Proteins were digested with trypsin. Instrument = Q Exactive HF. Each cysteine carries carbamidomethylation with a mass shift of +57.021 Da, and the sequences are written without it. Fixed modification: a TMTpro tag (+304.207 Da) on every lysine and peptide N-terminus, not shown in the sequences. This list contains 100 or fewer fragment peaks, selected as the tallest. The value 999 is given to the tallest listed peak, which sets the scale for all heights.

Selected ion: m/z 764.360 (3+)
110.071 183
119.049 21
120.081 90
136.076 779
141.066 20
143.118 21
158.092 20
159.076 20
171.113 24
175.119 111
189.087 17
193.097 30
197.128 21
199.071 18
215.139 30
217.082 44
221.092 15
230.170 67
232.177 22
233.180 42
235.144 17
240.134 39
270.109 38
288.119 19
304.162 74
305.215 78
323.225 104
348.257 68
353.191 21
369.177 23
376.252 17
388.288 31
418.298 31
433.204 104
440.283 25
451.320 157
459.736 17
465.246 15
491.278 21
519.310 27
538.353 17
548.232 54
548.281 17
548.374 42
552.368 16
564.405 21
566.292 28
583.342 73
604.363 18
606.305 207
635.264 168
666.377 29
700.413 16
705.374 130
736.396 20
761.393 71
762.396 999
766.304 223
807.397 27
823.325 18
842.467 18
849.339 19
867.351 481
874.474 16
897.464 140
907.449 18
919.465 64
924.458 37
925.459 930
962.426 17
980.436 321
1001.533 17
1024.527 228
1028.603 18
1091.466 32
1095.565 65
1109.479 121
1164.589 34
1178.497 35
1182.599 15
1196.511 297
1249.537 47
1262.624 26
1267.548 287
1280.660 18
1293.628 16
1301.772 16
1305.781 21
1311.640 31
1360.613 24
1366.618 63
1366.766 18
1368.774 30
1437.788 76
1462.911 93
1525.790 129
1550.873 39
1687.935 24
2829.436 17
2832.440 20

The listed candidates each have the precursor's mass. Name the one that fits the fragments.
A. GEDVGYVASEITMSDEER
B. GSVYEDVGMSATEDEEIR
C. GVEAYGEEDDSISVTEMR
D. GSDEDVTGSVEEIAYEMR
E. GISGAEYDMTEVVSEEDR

Candidate A. Count the b and y ions that match: 21 for A, 2 for B, 1 for C, 2 for D and 4 for E.

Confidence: near certain
Identified fragments: [(762.40, "b(5)"), (925.46, "b(6)"), (136.08, "imm(Y)"), (867.35, "y(7)"), (980.44, "y(8)"), (1196.51, "y(10)"), (1267.55, "y(11)"), (1024.53, "b(7)"), (766.30, "y(6)"), (606.31, "b(3)"), (635.26, "y(5)"), (897.46, "a(6)"), (705.37, "b(4)"), (1109.48, "y(9)"), (175.12, "y(1)"), (433.20, "y(3)"), (305.22, "intact tag"), (304.16, "y(2)"), (1095.57, "b(8)"), (1366.62, "y(12)"), (548.23, "y(4)"), (1249.54, "y(11)-H2O"), (217.08, "internal-SE"), (270.11, "internal-ASE-H2O"), (1178.50, "y(10)-H2O"), (1164.59, "b(9)-H2O"), (1091.47, "y(9)-H2O"), (1311.64, "b(10)"), (215.14, "internal-IT"), (193.10, "internal-GY-CO"), (171.11, "internal-VA"), (143.12, "internal-VA-CO"), (197.13, "internal-IT-H2O"), (491.28, "b(2)"), (159.08, "internal-AS"), (158.09, "y(1)-NH3"), (141.07, "internal-AS-H2O"), (288.12, "internal-ASE"), (849.34, "y(7)-H2O"), (199.07, "internal-SE-H2O"), (907.45, "b(6)-H2O"), (962.43, "y(8)-H2O"), (189.09, "internal-SE-CO"), (1293.63, "b(10)-H2O"), (221.09, "internal-GY"), (1182.60, "b(9)")]